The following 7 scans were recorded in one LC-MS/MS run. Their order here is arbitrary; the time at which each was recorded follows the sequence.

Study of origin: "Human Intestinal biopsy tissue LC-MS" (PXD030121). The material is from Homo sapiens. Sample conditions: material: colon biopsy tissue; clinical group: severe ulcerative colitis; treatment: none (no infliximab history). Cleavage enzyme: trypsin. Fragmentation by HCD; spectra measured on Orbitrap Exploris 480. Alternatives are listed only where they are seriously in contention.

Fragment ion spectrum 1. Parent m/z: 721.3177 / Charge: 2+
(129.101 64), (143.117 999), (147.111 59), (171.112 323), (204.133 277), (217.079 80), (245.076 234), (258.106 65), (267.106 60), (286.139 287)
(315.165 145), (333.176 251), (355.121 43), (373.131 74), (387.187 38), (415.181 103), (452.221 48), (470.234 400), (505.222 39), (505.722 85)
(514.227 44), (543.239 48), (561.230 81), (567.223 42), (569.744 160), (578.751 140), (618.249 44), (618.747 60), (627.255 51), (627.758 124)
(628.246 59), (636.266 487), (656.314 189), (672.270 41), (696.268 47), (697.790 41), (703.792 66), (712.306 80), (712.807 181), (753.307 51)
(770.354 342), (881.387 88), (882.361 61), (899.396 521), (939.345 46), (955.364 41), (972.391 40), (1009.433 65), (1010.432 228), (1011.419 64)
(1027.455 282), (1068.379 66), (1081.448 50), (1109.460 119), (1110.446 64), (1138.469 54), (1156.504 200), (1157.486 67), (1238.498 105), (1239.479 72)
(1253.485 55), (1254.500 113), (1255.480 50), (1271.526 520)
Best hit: GIDEQENWHEGK
How sure: firm
Peak assignments:
129.101: y1-H2O
143.117: a2
147.111: y1
171.112: b2
204.133: y2
217.079: internal-DE-CO
245.076: internal-DE
258.106: internal-EQ
267.106: internal-HE
286.139: b3
315.165: y3-H2O
333.176: y3
355.121: internal-DEQ-H2O
373.131: internal-DEQ
387.187: a4
415.181: b4
452.221: y4-H2O
470.234: y4
505.222: y8-H2O^2
505.722: y8-NH3^2
514.227: y8^2
543.239: b5
569.744: y9-H2O^2
578.751: y9^2
627.255: y10-H2O^2
627.758: y10-NH3^2
636.266: y10^2
656.314: y5
712.306: precursor-H2O^2
712.807: precursor-NH3^2
770.354: y6
881.387: y7-H2O
882.361: y7-NH3
899.396: y7
1010.432: y8-NH3
1027.455: y8
1109.460: b9
1156.504: y9
1238.498: b10
1254.500: y10-NH3
1271.526: y10
RT (min): 14.6

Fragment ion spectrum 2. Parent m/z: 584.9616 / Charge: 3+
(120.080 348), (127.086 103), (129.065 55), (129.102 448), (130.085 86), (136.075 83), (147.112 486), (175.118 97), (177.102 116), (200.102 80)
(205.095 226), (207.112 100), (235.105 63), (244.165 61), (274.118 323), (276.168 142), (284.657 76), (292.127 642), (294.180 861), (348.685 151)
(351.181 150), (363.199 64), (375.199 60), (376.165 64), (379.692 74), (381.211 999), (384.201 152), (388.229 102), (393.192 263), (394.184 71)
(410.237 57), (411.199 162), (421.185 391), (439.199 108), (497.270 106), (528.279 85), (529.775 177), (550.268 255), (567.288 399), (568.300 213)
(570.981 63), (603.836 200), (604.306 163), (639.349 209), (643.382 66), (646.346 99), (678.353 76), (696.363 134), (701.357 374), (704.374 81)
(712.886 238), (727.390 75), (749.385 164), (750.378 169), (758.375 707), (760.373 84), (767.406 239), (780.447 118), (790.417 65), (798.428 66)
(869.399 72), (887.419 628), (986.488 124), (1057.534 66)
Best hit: QGTPLAQAVEGPSENVR
How sure: good
Peak assignments:
175.118: y1
351.181: y6^2
379.692: y7^2
388.229: y3
410.237: internal-PLAQ
497.270: b5
568.300: b6
604.306: y5
678.353: b7-H2O
696.363: b7
701.357: y6
749.385: b8-H2O
750.378: b8-NH3
758.375: y7
767.406: b8
887.419: y8
986.488: y9
1057.534: y10
RT (min): 36.5

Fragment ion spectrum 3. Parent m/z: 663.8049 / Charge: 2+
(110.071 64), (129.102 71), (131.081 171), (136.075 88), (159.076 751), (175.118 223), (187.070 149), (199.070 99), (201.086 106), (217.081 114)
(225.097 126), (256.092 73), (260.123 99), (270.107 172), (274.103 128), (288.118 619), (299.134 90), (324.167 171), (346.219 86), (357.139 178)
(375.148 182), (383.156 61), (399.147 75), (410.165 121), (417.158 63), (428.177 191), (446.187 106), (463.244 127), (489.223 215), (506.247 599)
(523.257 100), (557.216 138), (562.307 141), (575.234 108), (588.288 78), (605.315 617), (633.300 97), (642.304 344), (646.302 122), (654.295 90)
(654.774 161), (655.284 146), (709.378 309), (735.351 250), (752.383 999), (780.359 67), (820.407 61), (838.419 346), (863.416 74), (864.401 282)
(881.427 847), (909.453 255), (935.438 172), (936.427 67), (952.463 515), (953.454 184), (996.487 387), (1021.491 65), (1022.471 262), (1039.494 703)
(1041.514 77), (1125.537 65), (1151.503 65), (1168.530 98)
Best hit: TGESAEFVC[Carbamidomethyl]K[Carbamyl]R
How sure: good
Peak assignments:
131.081: a2
159.076: b2
175.118: y1
187.070: internal-GE
199.070: internal-ES-H2O
201.086: internal-AE
217.081: internal-ES
256.092: internal-GES-H2O
260.123: a3
270.107: b3-H2O
274.103: internal-GES
288.118: b3
346.219: y2
357.139: b4-H2O
375.148: b4
417.158: internal-ESAE
428.177: b5-H2O
446.187: b5
489.223: y3-NH3
506.247: y3
557.216: b6-H2O
575.234: b6
588.288: y4-NH3
605.315: y4
735.351: y5-NH3
752.383: y5
863.416: y6-H2O
864.401: y6-NH3
881.427: y6
935.438: y7-NH3
952.463: y7
1021.491: y8-H2O
1022.471: y8-NH3
1039.494: y8
1151.503: y9-NH3
1168.530: y9
RT (min): 19.2

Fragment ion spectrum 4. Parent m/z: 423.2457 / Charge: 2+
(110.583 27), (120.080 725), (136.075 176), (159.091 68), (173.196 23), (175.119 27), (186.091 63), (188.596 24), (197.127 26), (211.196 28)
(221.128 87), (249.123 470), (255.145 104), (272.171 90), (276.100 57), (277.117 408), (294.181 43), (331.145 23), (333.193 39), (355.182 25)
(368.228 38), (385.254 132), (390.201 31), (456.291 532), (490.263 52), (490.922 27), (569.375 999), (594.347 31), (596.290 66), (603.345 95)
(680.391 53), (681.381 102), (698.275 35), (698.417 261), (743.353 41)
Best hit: FEIALPR
How sure: firm
Peak assignments:
120.080: imm(F)
175.119: y1
249.123: a2
255.145: y2-NH3
272.171: y2
277.117: b2
368.228: y3-NH3
385.254: y3
390.201: b3
456.291: y4
569.375: y5
698.417: y6
RT (min): 55.7

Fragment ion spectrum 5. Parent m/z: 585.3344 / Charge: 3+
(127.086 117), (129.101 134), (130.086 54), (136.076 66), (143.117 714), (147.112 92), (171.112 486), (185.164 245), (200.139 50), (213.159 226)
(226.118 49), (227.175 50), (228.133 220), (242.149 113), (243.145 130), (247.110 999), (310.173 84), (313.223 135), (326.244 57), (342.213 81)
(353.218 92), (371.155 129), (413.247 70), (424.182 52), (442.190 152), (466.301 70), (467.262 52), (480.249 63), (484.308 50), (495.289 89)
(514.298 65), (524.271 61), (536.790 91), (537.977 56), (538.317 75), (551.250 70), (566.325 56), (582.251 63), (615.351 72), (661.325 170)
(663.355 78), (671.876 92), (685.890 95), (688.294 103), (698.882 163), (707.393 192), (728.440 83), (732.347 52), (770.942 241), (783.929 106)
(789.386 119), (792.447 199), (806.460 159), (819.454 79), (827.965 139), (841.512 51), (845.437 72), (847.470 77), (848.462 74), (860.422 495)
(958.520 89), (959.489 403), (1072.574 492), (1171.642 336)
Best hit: VAGIAK[Carbamyl]VLVAQHDVYK
How sure: good
Peak assignments:
129.101: y1-H2O
130.086: y1-NH3
136.076: imm(Y)
143.117: a2
147.112: y1
171.112: b2
185.164: internal-VL-CO
200.139: a3
213.159: internal-VL
228.133: b3
242.149: internal-AGI
243.145: internal-AK[Carbamyl]
310.173: y2
342.213: internal-AK[Carbamyl]V
413.247: internal-GIAK[Carbamyl]
480.249: y8^2
524.271: y4
536.790: y9^2
566.325: b6-NH3
661.325: y5
663.355: y11-NH3^2
671.876: y11^2
698.882: y12-NH3^2
707.393: y12^2
783.929: y14-NH3^2
789.386: y6
792.447: y14^2
819.454: y15-NH3^2
827.965: y15^2
860.422: y7
959.489: y8
1072.574: y9
1171.642: y10
RT (min): 55.7

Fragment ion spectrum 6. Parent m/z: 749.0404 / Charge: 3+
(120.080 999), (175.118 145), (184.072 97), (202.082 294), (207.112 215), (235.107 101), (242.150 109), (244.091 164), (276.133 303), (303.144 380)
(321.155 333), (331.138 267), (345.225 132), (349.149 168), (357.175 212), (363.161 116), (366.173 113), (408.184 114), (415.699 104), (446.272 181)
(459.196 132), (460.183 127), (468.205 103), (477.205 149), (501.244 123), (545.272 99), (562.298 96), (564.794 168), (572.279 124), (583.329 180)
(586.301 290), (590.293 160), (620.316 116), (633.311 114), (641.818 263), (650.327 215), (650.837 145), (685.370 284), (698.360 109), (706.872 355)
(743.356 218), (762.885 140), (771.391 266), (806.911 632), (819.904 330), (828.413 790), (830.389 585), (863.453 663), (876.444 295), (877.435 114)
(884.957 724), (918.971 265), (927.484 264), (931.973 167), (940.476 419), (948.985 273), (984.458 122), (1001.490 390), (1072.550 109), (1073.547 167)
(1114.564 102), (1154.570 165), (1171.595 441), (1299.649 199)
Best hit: GGSFQLNELQGLK[Carbamyl]SC[Carbamidomethyl]HTGLR
How sure: good
Peak assignments:
120.080: imm(F)
175.118: y1
184.072: b3-H2O
202.082: b3
207.112: internal-SF-CO
235.107: internal-SF
242.150: internal-QL
244.091: internal-NE
276.133: internal-FQ
321.155: a4
331.138: b4-H2O
345.225: y3
349.149: b4
357.175: internal-LNE
415.699: y7^2
446.272: y4
459.196: b5-H2O
460.183: b5-NH3
477.205: b5
501.244: y8^2
562.298: a6
572.279: b6-H2O
583.329: y5
586.301: y10^2
590.293: b6
641.818: y11-NH3^2
650.327: y11^2
698.360: y12-NH3^2
706.872: y12^2
743.356: y6
762.885: y13-NH3^2
771.391: y13^2
819.904: y14-NH3^2
828.413: y14^2
830.389: y7
876.444: y15-NH3^2
884.957: y15^2
940.476: y16-NH3^2
948.985: y16^2
984.458: y8-NH3
1001.490: y8
1114.564: y9
1154.570: y10-NH3
1171.595: y10
1299.649: y11
RT (min): 58.8

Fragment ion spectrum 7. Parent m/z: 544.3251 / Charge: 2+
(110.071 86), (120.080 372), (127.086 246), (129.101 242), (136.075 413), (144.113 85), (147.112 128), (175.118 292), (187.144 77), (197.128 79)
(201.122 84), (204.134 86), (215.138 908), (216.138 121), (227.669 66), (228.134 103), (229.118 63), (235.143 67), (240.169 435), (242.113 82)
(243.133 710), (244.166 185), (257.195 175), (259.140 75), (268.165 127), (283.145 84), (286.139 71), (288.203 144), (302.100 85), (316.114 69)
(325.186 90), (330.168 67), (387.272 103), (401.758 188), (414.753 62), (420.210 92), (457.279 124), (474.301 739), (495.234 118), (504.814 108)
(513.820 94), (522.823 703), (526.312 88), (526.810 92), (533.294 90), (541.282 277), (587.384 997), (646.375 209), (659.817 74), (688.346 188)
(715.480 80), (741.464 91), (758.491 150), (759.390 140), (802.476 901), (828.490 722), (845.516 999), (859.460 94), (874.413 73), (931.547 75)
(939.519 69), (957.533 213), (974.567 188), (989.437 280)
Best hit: LESK[Carbamyl]LSVIR
How sure: good
Peak assignments:
175.118: y1
201.122: internal-LS
215.138: a2
243.133: b2
259.140: internal-SK[Carbamyl]
288.203: y2
330.168: b3
387.272: y3
414.753: y7-NH3^2
457.279: b8^2
474.301: y4
587.384: y5
741.464: y6-NH3
758.491: y6
828.490: y7-NH3
845.516: y7
957.533: y8-NH3
974.567: y8
RT (min): 39.5